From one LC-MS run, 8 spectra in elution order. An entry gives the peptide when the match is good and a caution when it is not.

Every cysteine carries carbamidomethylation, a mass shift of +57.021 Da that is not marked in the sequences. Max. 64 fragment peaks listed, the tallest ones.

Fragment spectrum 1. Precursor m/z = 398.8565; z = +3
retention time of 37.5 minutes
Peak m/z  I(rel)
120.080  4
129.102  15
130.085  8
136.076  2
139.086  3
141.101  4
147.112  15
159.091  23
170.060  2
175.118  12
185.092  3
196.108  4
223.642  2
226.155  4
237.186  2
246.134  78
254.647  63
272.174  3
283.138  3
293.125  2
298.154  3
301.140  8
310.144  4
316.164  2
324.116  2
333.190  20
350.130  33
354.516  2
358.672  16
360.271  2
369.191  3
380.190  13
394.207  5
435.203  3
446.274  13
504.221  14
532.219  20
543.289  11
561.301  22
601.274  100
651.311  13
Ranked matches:
1. KPSGS(ph)PDLWK | good, 90%
2. KPS(ph)GSPDLWK | speculative, 10%
The peaks do not settle the modification site.
PTMs: phosphorylation on S5
Precursor mass error: -0.4 ppm
Matched intensity: 26%
Cleavages seen: 5 of 9
Order not fixed by the main ion series: K1-P2, S3-P6
Fragment matches for the first candidate:
| m/z | ion |
|---|---|
| 129.102 | y1-H2O |
| 130.085 | y1-NH3 |
| 147.112 | y1 |
| 159.091 | imm(W) |
| 223.642 | y3^2 |
| 226.155 | b2 |
| 316.164 | y2-NH3 |
| 333.190 | y2 |
| 446.274 | y3 |
| 543.289 | y4-H2O |
| 561.301 | y4 |
| 651.311 | b7-H3PO4 |

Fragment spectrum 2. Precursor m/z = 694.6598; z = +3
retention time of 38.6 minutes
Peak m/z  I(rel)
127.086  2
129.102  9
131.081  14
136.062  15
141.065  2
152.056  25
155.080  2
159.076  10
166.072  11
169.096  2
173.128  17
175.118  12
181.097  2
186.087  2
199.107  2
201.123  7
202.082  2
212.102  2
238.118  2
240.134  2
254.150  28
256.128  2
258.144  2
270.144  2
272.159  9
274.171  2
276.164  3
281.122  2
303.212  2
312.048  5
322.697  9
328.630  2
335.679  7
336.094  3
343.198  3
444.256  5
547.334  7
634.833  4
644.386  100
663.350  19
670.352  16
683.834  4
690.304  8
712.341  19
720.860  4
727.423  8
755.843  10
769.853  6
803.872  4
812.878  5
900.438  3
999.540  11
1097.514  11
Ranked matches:
1. ASIANSDGPTAGSQT(ph)PPFKR | good, 85%
2. ASIANSDGPTAGS(ph)QTPPFKR | speculative, 10%
The peaks do not settle the modification site.
PTMs: phosphorylation on T15
Precursor mass error: -0.2 ppm
Matched intensity: 70%
Cleavages seen: 11 of 19
Order not fixed by the main ion series: A1-S2, N5-S6, P9-A11, G12-T15, P17-F18
Fragment matches for the first candidate:
| m/z | ion |
|---|---|
| 127.086 | internal GP-CO |
| 131.081 | a2 |
| 141.065 | b2-H2O |
| 155.080 | internal GP |
| 159.076 | b2 |
| 173.128 | internal SI-CO |
| 175.118 | y1 |
| 181.097 | internal PT-H2O |
| 186.087 | internal AN |
| 199.107 | internal PT |
| 201.123 | internal SI |
| 202.082 | internal NS |
| 238.118 | internal GPT-H2O |
| 254.150 | b3-H2O |
| 256.128 | internal GPT |
| 270.144 | internal PTA |
| 272.159 | b3 |
| 274.171 | y4^2 |
| 303.212 | y2 |
| 322.697 | y5^2 |
| 343.198 | b4 |
| 547.334 | y4 |
| 634.833 | y12-H3PO4^2 |
| 644.386 | y5 |
| 663.350 | y13-H3PO4^2 |
| 683.834 | y12^2 |
| 712.341 | y13^2 |
| 720.860 | y14-H3PO4^2 |
| 727.423 | y6-H3PO4 |
| 769.853 | y14^2 |
| 999.540 | y9-H3PO4 |
| 1097.514 | y9 |

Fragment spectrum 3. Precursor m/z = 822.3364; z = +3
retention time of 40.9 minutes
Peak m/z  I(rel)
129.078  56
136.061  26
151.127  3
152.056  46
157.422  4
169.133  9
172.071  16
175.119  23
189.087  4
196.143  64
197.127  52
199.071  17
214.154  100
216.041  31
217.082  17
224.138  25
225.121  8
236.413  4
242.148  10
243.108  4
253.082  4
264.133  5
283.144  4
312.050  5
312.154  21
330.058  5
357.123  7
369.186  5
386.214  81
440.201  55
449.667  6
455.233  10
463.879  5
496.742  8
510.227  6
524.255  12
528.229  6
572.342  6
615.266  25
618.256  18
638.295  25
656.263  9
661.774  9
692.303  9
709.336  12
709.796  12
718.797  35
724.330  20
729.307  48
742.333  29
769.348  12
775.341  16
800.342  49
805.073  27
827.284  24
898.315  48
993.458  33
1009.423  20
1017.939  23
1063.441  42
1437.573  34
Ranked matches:
1. QISEST(ph)NHIYSNLANCS(ph)PNR | tentative, 50%
2. QISES(ph)TNHIYSNLANCS(ph)PNR | speculative, 20%
3. QISESTNHIYS(ph)NLANCS(ph)PNR | speculative, 15%
4. QISESTNHIY(ph)SNLANCS(ph)PNR | speculative, 10%
The peaks do not settle the modification site.
Fragment matches for the first candidate:
| m/z | ion |
|---|---|
| 175.119 | y1 |
| 189.087 | internal SE-CO |
| 199.071 | internal SE-H2O |
| 214.154 | a2 |
| 217.082 | internal SE |
| 224.138 | b2-H2O |
| 225.121 | b2-NH3 |
| 242.148 | b2 |
| 312.154 | b3-NH3 |
| 357.123 | y5^2 |
| 369.186 | y3-NH3 |
| 386.214 | y3 |
| 440.201 | b8-H3PO4^2 |
| 449.667 | y7^2 |
| 455.233 | y4-H3PO4 |
| 496.742 | b9-H3PO4^2 |
| 528.229 | b5-NH3 |
| 615.266 | y5-H3PO4 |
| 618.256 | b10-H2O^2 |
| 661.774 | b11-H2O^2 |
| 718.797 | b12-H2O^2 |
| 729.307 | y6-H3PO4 |
| 742.333 | b7-H3PO4 |
| 775.341 | b13-H2O^2 |
| 800.342 | y7-H3PO4 |
| 827.284 | y6 |
| 898.315 | y7 |
| 1063.441 | y18-H3PO4^2 |
| 1437.573 | b12-NH3 |

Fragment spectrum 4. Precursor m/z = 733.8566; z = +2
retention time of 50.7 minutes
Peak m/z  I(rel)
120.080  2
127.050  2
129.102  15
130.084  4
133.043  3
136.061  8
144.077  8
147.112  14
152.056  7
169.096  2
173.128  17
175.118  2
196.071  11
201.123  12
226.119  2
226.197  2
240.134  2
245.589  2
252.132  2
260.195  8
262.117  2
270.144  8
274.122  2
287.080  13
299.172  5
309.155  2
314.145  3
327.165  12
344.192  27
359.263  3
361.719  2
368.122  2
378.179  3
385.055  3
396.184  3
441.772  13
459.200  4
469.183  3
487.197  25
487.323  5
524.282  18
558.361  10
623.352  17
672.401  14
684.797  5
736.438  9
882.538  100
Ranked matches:
1. SLS(ph)GCPLNAQVIK | firm, 98%
PTMs: phosphorylation on S3
Precursor mass error: -0.9 ppm
Matched intensity: 71%
Cleavages seen: 9 of 12
Order not fixed by the main ion series: S1-L2, G4-C5, P6-L7
Fragment matches:
| m/z | ion |
|---|---|
| 129.102 | y1-H2O |
| 130.084 | y1-NH3 |
| 133.043 | imm(C(cam)) |
| 147.112 | y1 |
| 173.128 | a2 |
| 201.123 | b2 |
| 260.195 | y2 |
| 270.144 | b3-H3PO4 |
| 299.172 | internal LNA |
| 314.145 | internal NAQ |
| 327.165 | b4-H3PO4 |
| 359.263 | y3 |
| 368.122 | b3 |
| 385.055 | internal S(ph)GC |
| 441.772 | y8^2 |
| 487.197 | b5-H3PO4 |
| 487.323 | y4 |
| 524.282 | internal PLNAQ |
| 558.361 | y5 |
| 623.352 | internal PLNAQV |
| 672.401 | y6 |
| 882.538 | y8 |

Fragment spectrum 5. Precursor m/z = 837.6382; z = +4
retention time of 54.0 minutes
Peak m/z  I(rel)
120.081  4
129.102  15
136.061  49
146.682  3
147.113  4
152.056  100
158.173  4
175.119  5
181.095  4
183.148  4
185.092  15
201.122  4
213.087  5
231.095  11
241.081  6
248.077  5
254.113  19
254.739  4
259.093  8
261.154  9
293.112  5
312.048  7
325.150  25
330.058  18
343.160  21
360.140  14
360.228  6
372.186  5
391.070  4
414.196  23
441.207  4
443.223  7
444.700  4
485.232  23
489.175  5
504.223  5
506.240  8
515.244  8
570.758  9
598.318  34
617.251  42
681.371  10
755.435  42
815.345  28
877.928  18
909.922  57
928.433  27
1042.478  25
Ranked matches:
1. SREEDPTLTEEEISAM(ox)Y(ph)SSVNKPGQLVNK | tentative, 45%
2. SREEDPTLTEEEISAM(ox)YS(ph)SVNKPGQLVNK | speculative, 20%
3. SREEDPTLTEEEISAM(ox)YSS(ph)VNKPGQLVNK | speculative, 15%
4. SREEDPTLTEEEIS(ph)AM(ox)YSSVNKPGQLVNK | speculative, 5%
5. something else | speculative, 15%
The peaks do not settle the modification site.
Fragment matches for the first candidate:
| m/z | ion |
|---|---|
| 129.102 | y1-H2O |
| 147.113 | y1 |
| 261.154 | y2 |
| 360.140 | internal TEE |
| 360.228 | y3 |
| 506.240 | b9-H2O^2 |
| 515.244 | b9^2 |
| 570.758 | b10-H2O^2 |
| 617.251 | b5 |
| 755.435 | y7 |
| 815.345 | b7 |
| 877.928 | y16-CH4SO^2 |
| 909.922 | y16^2 |
| 928.433 | b8 |

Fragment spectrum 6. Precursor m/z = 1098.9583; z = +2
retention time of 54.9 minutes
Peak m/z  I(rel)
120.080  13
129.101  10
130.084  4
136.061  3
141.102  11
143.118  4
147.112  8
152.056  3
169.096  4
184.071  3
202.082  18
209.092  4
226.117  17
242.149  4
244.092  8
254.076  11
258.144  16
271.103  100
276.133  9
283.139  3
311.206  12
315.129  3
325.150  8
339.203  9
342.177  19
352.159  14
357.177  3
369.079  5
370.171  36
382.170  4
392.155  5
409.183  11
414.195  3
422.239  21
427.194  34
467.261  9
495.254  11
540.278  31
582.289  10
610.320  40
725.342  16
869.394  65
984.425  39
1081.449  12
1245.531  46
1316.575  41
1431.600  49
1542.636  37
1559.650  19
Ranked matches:
1. SNS(ph)VGIQDAFNDGSDSTFQK | good, 95%
PTMs: phosphorylation on S3
Precursor mass error: +0.6 ppm
Matched intensity: 80%
Cleavages seen: 12 of 19
Order not fixed by the main ion series: S1-N2, V4-I6, F10-N11, G13-S14, S16-T17, F18-Q19
Fragment matches:
| m/z | ion |
|---|---|
| 120.080 | imm(F) |
| 129.101 | y1-H2O |
| 130.084 | y1-NH3 |
| 147.112 | y1 |
| 184.071 | b2-H2O |
| 202.082 | b2 |
| 242.149 | internal IQ |
| 244.092 | internal QD |
| 258.144 | y2-NH3 |
| 271.103 | b3-H3PO4 |
| 276.133 | internal FQ |
| 315.129 | internal QDA |
| 357.177 | internal IQD |
| 369.079 | b3 |
| 370.171 | b4-H3PO4 |
| 414.195 | internal GIQD |
| 422.239 | y3 |
| 427.194 | b5-H3PO4 |
| 540.278 | b6-H3PO4 |
| 610.320 | y5 |
| 725.342 | y6 |
| 869.394 | y8 |
| 984.425 | y9 |
| 1081.449 | b10-H2O |
| 1245.531 | y11 |
| 1316.575 | y12 |
| 1431.600 | y13 |
| 1542.636 | y14-NH3 |
| 1559.650 | y14 |

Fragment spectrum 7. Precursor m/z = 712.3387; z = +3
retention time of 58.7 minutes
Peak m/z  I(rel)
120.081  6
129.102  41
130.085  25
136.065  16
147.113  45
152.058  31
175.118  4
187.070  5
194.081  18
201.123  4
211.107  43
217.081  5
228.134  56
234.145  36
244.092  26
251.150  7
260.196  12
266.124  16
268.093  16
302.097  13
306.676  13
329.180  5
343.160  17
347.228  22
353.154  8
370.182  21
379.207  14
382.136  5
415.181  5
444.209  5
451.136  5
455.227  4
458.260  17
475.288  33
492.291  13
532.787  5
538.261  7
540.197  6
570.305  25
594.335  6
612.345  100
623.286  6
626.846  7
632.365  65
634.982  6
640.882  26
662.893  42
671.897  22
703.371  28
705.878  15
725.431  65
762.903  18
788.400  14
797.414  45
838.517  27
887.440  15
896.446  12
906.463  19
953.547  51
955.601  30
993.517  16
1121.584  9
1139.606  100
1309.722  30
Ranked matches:
1. VQDTS(ph)NTGLGEDIIHQLSK | firm, 98%
PTMs: phosphorylation on S5
Precursor mass error: -0.0 ppm
Matched intensity: 68%
Cleavages seen: 16 of 18
Order not fixed by the main ion series: V1-Q2, G10-E11
Fragment matches:
| m/z | ion |
|---|---|
| 129.102 | y1-H2O |
| 130.085 | y1-NH3 |
| 147.113 | y1 |
| 187.070 | internal GE |
| 201.123 | internal LS |
| 211.107 | b2-NH3 |
| 217.081 | internal DT |
| 228.134 | b2 |
| 234.145 | y2 |
| 244.092 | internal QD |
| 251.150 | internal IH |
| 266.124 | internal HQ |
| 302.097 | internal GED |
| 306.676 | y5^2 |
| 329.180 | internal QLS |
| 343.160 | b3 |
| 347.228 | y3 |
| 379.207 | internal IHQ |
| 415.181 | internal LGED |
| 444.209 | b4 |
| 458.260 | y4-NH3 |
| 475.288 | y4 |
| 492.291 | internal IIHQ |
| 532.787 | y9-H2O^2 |
| 570.305 | y10^2 |
| 594.335 | y5-H2O |
| 612.345 | y5 |
| 626.846 | y11^2 |
| 705.878 | y13^2 |
| 725.431 | y6 |
| 762.903 | y14^2 |
| 797.414 | y15-H3PO4^2 |
| 838.517 | y7 |
| 953.547 | y8 |
| 1121.584 | y10-H2O |
| 1139.606 | y10 |
| 1309.722 | y12 |

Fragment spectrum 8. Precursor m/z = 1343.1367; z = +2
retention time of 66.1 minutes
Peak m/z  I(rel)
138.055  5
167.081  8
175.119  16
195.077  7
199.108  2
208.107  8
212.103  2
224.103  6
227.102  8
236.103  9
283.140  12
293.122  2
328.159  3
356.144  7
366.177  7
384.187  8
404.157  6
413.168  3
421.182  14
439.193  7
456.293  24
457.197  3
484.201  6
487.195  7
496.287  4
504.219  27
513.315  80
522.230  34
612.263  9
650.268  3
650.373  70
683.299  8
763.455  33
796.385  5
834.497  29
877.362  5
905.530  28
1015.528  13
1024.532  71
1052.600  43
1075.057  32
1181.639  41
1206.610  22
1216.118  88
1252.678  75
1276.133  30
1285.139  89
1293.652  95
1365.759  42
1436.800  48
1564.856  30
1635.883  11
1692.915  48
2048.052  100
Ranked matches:
1. SS(ph)PGQTPEEGAQALAEFAALHGPALR | good, 85%
2. S(ph)SPGQTPEEGAQALAEFAALHGPALR | speculative, 10%
The peaks do not settle the modification site.
PTMs: phosphorylation on S2
Precursor mass error: -0.3 ppm
Matched intensity: 71%
Cleavages seen: 18 of 25
Order not fixed by the main ion series: S1-S2, P3-Q5, P7-E9, P23-L25
Fragment matches for the first candidate:
| m/z | ion |
|---|---|
| 175.119 | y1 |
| 199.108 | internal TP |
| 227.102 | internal PE |
| 283.140 | internal PGQ |
| 328.159 | internal GAQA |
| 356.144 | internal PEE |
| 384.187 | internal PGQT |
| 413.168 | internal PEEG |
| 439.193 | b5-H3PO4 |
| 456.293 | y4 |
| 484.201 | internal PEEGA |
| 496.287 | y5-NH3 |
| 513.315 | y5 |
| 612.263 | internal PEEGAQ |
| 650.373 | y6 |
| 763.455 | y7 |
| 834.497 | y8 |
| 905.530 | y9 |
| 1015.528 | y20-H2O^2 |
| 1024.532 | y20^2 |
| 1052.600 | y10 |
| 1075.057 | y21^2 |
| 1181.639 | y11 |
| 1216.118 | y24^2 |
| 1252.678 | y12 |
| 1365.759 | y13 |
| 1436.800 | y14 |
| 1564.856 | y15 |
| 1635.883 | y16 |
| 1692.915 | y17 |
| 2048.052 | y20 |

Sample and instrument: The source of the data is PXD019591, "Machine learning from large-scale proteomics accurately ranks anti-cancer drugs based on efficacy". The biological source of the sample is Homo sapiens. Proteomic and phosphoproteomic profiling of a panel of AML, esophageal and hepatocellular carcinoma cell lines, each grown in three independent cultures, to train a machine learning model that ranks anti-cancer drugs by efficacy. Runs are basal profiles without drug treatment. Recorded for this sample: material: cancer cell line. The peptides result from digestion with trypsin. Which instrument? Q Exactive Plus.